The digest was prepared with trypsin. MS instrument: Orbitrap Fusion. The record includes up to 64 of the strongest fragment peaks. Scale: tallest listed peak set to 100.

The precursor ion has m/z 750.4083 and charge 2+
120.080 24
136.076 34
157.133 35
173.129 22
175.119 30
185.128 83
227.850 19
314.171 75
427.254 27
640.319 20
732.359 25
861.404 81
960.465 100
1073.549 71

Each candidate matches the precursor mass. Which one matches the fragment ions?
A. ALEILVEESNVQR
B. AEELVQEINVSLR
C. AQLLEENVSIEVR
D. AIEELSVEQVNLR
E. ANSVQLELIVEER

(A)
Matching the b and y ions to the spectrum gives 8 for A, 1 for B, 1 for C, 3 for D and 1 for E.

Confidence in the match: near certain
Fragment assignments:
* 960.47 = y8
* 185.13 = b2
* 861.40 = y7
* 314.17 = b3
* 1073.55 = y9
* 157.13 = a2
* 175.12 = y1
* 427.25 = b4
* 732.36 = y6